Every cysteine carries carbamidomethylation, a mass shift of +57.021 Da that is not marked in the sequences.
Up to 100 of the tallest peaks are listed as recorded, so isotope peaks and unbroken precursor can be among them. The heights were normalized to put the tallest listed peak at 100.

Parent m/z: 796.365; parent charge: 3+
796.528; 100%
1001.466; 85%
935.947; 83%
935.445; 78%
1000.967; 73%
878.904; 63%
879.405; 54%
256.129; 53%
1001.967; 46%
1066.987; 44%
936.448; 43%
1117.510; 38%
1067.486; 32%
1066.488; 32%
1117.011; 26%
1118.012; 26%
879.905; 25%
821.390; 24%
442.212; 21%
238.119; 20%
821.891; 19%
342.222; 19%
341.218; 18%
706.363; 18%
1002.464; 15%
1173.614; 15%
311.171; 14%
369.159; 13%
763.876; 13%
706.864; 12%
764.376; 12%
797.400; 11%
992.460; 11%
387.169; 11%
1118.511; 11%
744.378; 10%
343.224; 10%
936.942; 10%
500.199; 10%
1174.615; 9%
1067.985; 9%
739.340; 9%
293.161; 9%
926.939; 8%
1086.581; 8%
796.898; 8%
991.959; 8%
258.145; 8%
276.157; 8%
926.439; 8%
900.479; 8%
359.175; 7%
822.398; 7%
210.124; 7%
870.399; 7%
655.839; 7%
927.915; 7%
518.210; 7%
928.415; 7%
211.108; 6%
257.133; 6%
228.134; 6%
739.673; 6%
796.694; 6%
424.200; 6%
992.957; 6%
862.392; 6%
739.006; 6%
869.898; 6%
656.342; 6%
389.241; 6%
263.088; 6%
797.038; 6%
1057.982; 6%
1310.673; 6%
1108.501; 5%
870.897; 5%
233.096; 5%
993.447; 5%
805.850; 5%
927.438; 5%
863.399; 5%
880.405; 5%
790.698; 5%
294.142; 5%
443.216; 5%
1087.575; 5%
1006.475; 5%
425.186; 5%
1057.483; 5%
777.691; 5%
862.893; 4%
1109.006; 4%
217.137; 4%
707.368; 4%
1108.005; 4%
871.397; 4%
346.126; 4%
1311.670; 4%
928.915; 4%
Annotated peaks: a3 228.134; internal-TM 233.096; b3-18 238.119; b3 256.129; b3 13C 257.133; y2-18 258.145; internal-MM 263.088; y2 276.157; a4 359.175; b4-18 369.159; b4 387.169; y3 389.241; b5-18 500.199; b5 518.210; y11^2 655.839; y11^2 13C 656.342; y12^2 706.363; y12^2 13C 706.864; y12^2 13C2 707.368; y6 744.378; y13^2 763.876; y13^2 13C 764.376; y14^2 821.390; y14^2 13C 821.891; y14^2 13C2 822.398; y15-18^2 869.898; y15-17^2 870.399; y15-17^2 13C 870.897; y15-17^2 13C2 871.397; y15^2 878.904; y15^2 13C 879.405; y15^2 13C2 879.905; y15^2 13C3 880.405; y7 900.479; y17-18^2 991.959; y17-17^2 992.460; y17-17^2 13C 992.957; y17-17^2 13C2 993.447; y17^2 1000.967; y17^2 13C 1001.466; y17^2 13C2 1001.967; y17^2 13C3 1002.464; y18-18^2 1057.483; y18-18^2 13C 1057.982; y18^2 1066.488; y18^2 13C 1066.987; y18^2 13C2 1067.486; y18^2 13C3 1067.985; y9 1086.581; y9 13C 1087.575; y19-18^2 1108.005; y19-18^2 13C 1108.501; y19-18^2 13C2 1109.006; y19^2 1117.011; y19^2 13C 1117.510; y19^2 13C2 1118.012; y19^2 13C3 1118.511; y10 1173.614; y10 13C 1174.615; y11 1310.673; y11 13C 1311.670
Ranked matches:
#1 GPTMMIDDDTHSSVRPEEIEK	near certain
Calculated mass: 2386.0781 Da
Share of listed intensity explained: 64%
Bonds covered: 15 of 20
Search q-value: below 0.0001
Stretches of unproven order: G1-P2, S13-V14, P16-E18, E20-K21

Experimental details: Organism of origin: Photorhabdus laumondii. The sample was digested using trypsin. Instrument | Q Exactive.